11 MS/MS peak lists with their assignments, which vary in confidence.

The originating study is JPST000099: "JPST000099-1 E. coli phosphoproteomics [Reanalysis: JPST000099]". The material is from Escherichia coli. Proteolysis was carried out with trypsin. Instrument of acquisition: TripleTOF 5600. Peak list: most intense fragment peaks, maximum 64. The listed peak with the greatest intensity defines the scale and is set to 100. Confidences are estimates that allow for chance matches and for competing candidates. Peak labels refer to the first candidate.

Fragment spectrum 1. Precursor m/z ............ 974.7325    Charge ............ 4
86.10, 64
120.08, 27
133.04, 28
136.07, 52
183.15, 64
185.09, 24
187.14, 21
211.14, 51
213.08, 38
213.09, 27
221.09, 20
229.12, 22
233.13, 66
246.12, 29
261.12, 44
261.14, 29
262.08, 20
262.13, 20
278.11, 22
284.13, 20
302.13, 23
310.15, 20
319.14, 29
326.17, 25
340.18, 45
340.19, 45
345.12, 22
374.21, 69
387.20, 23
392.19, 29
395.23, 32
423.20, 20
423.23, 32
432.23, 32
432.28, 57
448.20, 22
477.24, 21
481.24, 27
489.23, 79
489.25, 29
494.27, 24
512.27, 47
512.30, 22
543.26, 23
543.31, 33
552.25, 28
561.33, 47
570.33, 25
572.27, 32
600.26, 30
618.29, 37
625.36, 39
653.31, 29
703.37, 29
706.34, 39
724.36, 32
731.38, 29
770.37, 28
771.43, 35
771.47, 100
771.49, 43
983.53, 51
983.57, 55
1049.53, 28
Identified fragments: 432.28 = y4; 561.33 = y5 +E; 771.47 = y7 +PI; 983.53 = y9 +PD; 703.37 = b6; 543.31 = y5-H2O; 570.33 = b5-H2O; 86.10 = immonium L/I; 120.08 = immonium F
Putative peptide: LTPYLDELGFNLVGYGC(cam)TTC(cam)IGNSGPLPDPIETAIK
Assignment confidence: toss-up
Observed mass: 3894.901 Da

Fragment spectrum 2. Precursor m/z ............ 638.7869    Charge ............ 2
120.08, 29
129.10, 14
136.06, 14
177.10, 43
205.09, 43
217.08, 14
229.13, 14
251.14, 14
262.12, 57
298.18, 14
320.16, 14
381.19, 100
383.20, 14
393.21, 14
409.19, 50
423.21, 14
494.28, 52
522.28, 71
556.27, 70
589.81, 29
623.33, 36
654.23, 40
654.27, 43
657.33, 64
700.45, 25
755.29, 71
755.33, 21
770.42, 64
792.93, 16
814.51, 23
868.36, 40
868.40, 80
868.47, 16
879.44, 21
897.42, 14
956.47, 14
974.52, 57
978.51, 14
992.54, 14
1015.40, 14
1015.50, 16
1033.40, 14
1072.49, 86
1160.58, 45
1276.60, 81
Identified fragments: 755.29 = y7; 868.40 = y8 +I; 1072.49 = y10 +GF; 262.12 = b3 +GFG; 409.19 = b4 +F; 522.28 = b5 +I; 623.33 = b6 +T; 556.27 = y6-H3PO4; 657.33 = y7-H3PO4; 770.42 = y8-H3PO4; 974.52 = y10-H3PO4; 381.19 = a4; 494.28 = a5; 120.08 = immonium F
Putative peptide: GFGFITPADGS(ph)K
Assignment confidence: very likely
Theoretical neutral mass: 1275.5537 Da
Observed mass: 1275.559 Da

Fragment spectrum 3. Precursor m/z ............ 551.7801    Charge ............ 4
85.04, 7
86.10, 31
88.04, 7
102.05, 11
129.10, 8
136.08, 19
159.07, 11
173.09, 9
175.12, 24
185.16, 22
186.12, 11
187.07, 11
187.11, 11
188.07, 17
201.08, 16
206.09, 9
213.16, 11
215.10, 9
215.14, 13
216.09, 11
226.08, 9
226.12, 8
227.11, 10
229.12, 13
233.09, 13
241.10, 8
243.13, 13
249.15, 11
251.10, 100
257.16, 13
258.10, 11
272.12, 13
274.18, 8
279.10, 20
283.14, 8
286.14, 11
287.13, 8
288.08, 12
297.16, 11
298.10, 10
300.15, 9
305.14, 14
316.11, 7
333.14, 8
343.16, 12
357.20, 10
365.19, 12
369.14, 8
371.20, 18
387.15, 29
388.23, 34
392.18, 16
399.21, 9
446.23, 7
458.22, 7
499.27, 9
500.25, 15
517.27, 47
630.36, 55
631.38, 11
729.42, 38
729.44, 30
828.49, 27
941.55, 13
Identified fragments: 175.12 = y1 +R; 388.23 = y3 +NV; 517.27 = y4 +E; 630.36 = y5 +L; 729.42 = y6 +V; 828.49 = y7 +V; 279.10 = b2 +DY; 392.18 = b3 +L; 257.16 = y2-NH3; 371.20 = y3-NH3; 500.25 = y4-NH3; 88.04 = a1; 251.10 = a2; 173.09 = int. AE-CO; 187.07 = int. EG; 201.08 = int. AE; 213.16 = int. LV; 229.12 = int. LD; 286.14 = int. LDG; 316.11 = int. EGE; 343.16 = int. ENV; 387.15 = int. DGVD; 86.10 = immonium L/I; 136.08 = immonium Y
Putative peptide: DYLDGVDVAEGELVVLENVR
Assignment confidence: very likely
Theoretical neutral mass: 2203.1008 Da
Observed mass: 2203.091 Da

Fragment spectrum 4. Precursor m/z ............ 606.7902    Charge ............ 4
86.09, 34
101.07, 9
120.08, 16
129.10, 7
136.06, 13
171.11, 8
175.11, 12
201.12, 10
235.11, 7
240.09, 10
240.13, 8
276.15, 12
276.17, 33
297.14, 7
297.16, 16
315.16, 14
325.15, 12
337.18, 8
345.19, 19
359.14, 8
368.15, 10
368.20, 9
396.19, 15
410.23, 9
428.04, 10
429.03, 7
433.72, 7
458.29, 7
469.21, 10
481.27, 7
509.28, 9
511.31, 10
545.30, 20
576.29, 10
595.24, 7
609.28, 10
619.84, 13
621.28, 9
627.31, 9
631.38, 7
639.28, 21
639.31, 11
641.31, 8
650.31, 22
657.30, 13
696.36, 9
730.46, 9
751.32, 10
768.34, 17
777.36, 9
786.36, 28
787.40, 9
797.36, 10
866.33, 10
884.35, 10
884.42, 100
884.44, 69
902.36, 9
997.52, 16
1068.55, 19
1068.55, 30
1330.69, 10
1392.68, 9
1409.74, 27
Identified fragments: 276.17 = y2 +TR; 297.14 = y5++ +TTD; 650.31 = y6 +G; 884.42 = y8 +PH; 997.52 = y9 +I; 1068.55 = y10 +A; 619.84 = y12++ +GI; 1409.74 = y14 +GN; 433.72 = y8-H2O++; 1392.68 = y14-NH3; 696.36 = y14-H2O++; 240.09 = b2-H2O; 368.15 = b3-H2O; 469.21 = b4-H2O
Putative peptide: EQQTS(ph)TFLGNGIAIPHGTTDTR
Assignment confidence: toss-up
Next best: EQQTST(ph)FLGNGIAIPHGTTDTR (long shot); EQQT(ph)STFLGNGIAIPHGTTDTR (long shot)
Observed mass: 2423.132 Da

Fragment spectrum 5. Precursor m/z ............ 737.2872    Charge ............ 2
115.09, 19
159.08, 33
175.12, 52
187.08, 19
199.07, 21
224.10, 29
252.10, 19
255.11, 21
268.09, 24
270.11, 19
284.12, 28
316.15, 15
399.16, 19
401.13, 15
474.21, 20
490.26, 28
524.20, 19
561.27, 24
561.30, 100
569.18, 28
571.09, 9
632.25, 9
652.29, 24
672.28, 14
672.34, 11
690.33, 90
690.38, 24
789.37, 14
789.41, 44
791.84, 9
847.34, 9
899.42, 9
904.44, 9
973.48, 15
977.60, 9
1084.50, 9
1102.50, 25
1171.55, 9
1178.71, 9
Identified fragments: 175.12 = y1 +R; 490.26 = y4 +SLD; 561.30 = y5 +A; 690.33 = y6 +E; 789.41 = y7 +V; 904.44 = y8 +D; 672.34 = y6-H2O; 1102.50 = y10-H3PO4; 159.08 = a2; 316.15 = int. SLD
Putative peptide: DASES(ph)DVEASLDR
Assignment confidence: likely
Next best: DAS(ph)ESDVEASLDR (long shot)
Observed mass: 1472.560 Da

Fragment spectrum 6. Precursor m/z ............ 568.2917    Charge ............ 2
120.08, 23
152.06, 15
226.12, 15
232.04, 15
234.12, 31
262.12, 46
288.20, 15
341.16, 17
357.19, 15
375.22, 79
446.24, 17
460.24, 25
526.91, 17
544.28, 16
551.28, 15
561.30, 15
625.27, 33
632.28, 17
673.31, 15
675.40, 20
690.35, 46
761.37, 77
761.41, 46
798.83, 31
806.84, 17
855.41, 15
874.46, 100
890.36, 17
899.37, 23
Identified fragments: 288.20 = y2 +IR; 561.30 = y5 +TGD; 690.35 = y6 +E; 761.37 = y7 +A; 874.46 = y8 +L; 262.12 = b2 +NF; 446.24 = b4 +LA; 673.31 = y6-NH3; 357.19 = b3-H2O; 234.12 = a2; 120.08 = immonium F
Putative peptide: NFLAETGDIR
Assignment confidence: near certain
Theoretical neutral mass: 1134.5669 Da
Observed mass: 1134.569 Da

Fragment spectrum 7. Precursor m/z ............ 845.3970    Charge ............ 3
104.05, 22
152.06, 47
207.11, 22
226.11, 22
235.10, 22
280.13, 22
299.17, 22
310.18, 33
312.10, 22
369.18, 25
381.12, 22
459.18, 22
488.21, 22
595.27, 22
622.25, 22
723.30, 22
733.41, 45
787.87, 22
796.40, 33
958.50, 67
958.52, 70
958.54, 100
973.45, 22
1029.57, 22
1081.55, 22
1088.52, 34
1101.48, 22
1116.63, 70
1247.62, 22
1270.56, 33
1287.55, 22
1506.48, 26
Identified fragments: 733.41 = y6; 958.52 = y8 +PQ; 1247.62 = y11 +MSA; 235.10 = b2 +SF; 622.25 = b6; 723.30 = b7 +T; 1287.55 = b12; 207.11 = a2; 104.05 = immonium M
Putative peptide: SFGAMQTFNSSEMSAPQMQSVLR
Assignment confidence: very likely
Theoretical neutral mass: 2533.1400 Da
Observed mass: 2533.169 Da

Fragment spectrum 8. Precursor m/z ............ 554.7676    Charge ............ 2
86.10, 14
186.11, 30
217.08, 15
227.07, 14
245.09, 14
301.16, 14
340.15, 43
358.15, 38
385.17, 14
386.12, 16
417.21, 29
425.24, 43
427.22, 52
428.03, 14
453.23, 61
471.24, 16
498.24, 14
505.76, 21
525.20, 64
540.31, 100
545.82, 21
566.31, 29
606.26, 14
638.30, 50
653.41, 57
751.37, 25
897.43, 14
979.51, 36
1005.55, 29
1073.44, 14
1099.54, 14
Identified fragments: 525.20 = y5; 638.30 = y6 +I; 751.37 = y7 +L; 358.15 = b3 +EDL; 471.24 = b4 +L; 427.22 = y5-H3PO4; 540.31 = y6-H3PO4; 227.07 = b2-H2O; 340.15 = b3-H2O; 453.23 = b4-H2O; 566.31 = b5-H2O; 217.08 = a2; 86.10 = immonium L/I
Putative peptide: EDLLIS(ph)GPGK
Assignment confidence: very likely
Theoretical neutral mass: 1107.5213 Da
Observed mass: 1107.521 Da

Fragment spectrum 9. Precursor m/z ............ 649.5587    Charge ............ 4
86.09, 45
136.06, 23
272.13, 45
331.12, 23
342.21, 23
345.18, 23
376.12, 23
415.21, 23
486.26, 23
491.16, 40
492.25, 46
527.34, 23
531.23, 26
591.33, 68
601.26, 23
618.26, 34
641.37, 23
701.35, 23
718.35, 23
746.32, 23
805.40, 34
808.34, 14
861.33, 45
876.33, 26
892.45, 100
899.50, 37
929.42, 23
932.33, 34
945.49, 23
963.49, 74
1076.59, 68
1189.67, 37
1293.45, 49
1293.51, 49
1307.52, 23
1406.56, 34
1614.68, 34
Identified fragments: 591.33 = y5; 892.45 = y8 +SDV; 963.49 = y9 +A; 1076.59 = y10 +L; 1189.67 = y11 +I; 272.13 = b3 +AEA; 531.23 = b5 +VC(cam); 618.26 = b6 +S; 746.32 = b7 +Q; 861.33 = b8 +D; 1293.45 = b12; 1406.56 = b13 +I; 899.50 = y9-CH4SO; 945.49 = y9-H2O; 491.16 = int. C(cam)SQD; 86.09 = immonium L/I
Putative peptide: AEAVC(cam)SQDAMDDIILASDVVM(ox)VAR
Assignment confidence: very likely
Theoretical neutral mass: 2594.2026 Da
Observed mass: 2594.206 Da

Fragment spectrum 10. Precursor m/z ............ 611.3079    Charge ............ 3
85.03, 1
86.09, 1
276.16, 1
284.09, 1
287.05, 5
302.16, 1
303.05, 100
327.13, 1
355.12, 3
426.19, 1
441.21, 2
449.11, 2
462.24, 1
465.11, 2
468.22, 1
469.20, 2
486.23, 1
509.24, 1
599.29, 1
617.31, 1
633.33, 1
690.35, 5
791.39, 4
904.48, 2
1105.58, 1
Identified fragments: 633.33 = y6; 690.35 = y7 +G; 791.39 = y8 +T; 904.48 = y9 +L; 1105.58 = y12 +GGS; 617.31 = y13++ +Q; 486.23 = b5; 284.09 = b3-H2O; 355.12 = b4-H2O; 468.22 = b5-H2O; 86.09 = immonium L/I
Putative peptide: EGDALLQGGSLTGNGSVEK
Assignment confidence: very likely
Theoretical neutral mass: 1830.8959 Da
Observed mass: 1830.902 Da

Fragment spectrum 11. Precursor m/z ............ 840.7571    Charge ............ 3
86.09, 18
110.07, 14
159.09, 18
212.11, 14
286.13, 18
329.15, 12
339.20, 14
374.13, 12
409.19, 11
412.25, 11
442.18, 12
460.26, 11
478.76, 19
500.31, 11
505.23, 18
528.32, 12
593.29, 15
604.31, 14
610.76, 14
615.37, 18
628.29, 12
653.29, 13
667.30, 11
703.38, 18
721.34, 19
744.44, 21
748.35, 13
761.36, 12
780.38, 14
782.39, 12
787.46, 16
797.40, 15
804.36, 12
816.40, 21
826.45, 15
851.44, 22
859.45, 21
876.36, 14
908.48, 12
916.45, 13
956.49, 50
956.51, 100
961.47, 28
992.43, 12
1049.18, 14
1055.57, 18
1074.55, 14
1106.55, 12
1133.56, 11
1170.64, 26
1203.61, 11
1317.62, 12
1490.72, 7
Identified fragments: 615.37 = y5; 859.45 = y7 +DE; 956.51 = y8 +P; 478.76 = y8++; 1055.57 = y9 +V; 961.47 = b9; 1074.55 = b10 +L; 505.23 = int. LEFD; 86.09 = immonium L/I
Putative peptide: EAGINVDYVLEFDVPDELIVDR
Assignment confidence: very likely
Theoretical neutral mass: 2519.2431 Da
Observed mass: 2519.249 Da